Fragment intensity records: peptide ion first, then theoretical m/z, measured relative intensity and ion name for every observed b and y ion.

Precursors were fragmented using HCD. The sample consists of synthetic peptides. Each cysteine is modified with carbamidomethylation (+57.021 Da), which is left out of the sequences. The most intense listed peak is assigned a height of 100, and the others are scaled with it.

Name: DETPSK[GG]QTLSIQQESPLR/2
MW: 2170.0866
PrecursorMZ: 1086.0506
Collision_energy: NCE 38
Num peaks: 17
175.119 18 y1
245.077 34 b2
346.124 7 b3
385.256 23 y3
472.288 39 y4
601.330 15 y5
729.389 25 y6
857.448 45 y7
913.492 8 y15++
970.532 34 y8
1057.564 100 y9
1170.648 57 y10
1271.695 94 y11
1399.754 75 y12
1641.892 5 y13
1728.924 10 y14
1825.977 10 y15

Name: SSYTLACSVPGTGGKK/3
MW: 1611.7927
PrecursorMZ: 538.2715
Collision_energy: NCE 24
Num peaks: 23
147.113 3 y1
175.071 24 b2
322.690 36 y7++
338.135 3 b3
372.224 2 y8++
415.740 1 y9++
439.182 5 b4
495.755 9 y10++
531.274 26 y11++
547.320 3 y6
552.266 3 b5
587.816 31 y12++
623.304 4 b6
638.340 68 y13++
644.373 78 y7
719.872 100 y14++
743.441 2 y8
763.388 14 y15++
783.334 1 b7
830.473 6 y9
870.366 4 b8
990.504 4 y10
1061.541 4 y11

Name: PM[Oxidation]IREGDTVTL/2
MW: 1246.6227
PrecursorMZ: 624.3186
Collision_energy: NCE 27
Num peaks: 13
132.102 17 y1
233.150 83 y2
245.095 8 b2
408.189 7 b7++
458.713 45 b8++
508.247 58 b9++
558.771 77 b10++
815.372 14 b7
890.458 16 y8
916.419 34 b8
1003.542 8 y9
1015.488 100 b9
1116.535 9 b10

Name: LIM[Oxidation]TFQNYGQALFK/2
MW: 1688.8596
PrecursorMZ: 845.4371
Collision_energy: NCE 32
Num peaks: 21
147.113 33 y1
227.175 71 b2
294.181 81 y2
374.211 77 b3
407.265 37 y3
475.258 20 b4
478.302 53 y4
606.361 16 y5
608.311 1 y10++
622.327 7 b5
663.382 97 y6
732.353 7 y12++
750.385 6 b6
826.446 70 y7
864.428 2 b7
940.489 100 y8
1027.492 2 b8
1068.547 80 y9
1215.616 78 y10
1316.663 80 y11
1463.699 15 y12

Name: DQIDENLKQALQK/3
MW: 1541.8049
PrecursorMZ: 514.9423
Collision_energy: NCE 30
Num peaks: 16
147.113 7 y1
244.093 37 b2
275.171 4 y2
357.177 2 b3
358.227 3 y6++
388.255 3 y3
414.769 1 y7++
459.293 5 y4
471.790 6 y8++
536.311 16 y9++
587.351 7 y5
593.825 71 y10++
650.367 100 y11++
715.446 6 y6
828.530 2 y7
942.573 2 y8

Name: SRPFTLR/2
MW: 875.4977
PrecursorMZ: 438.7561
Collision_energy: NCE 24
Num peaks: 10
175.119 35 y1
244.140 33 b2
288.203 2 y2
317.190 20 y5++
395.240 2 y6++
488.262 3 b4
536.319 2 y4
589.309 10 b5
633.372 100 y5
702.393 27 b6

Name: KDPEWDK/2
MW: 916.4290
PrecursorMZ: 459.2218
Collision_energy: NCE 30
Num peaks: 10
147.113 16 y1
244.129 19 b2
262.140 8 y2
337.661 9 y5++
448.219 21 y3
577.262 6 y4
656.304 6 b5
674.314 100 y5
771.331 8 b6
789.341 27 y6

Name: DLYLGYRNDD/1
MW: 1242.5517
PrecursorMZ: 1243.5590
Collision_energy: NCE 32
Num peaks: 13
229.118 69 b2
363.115 17 y3
392.182 100 b3
505.266 11 b4
519.216 17 y4
562.287 20 b5
682.279 11 y5
739.301 11 y6
852.385 9 y7
881.452 11 b7
995.495 14 b8
1110.521 23 b9
1128.532 46 y9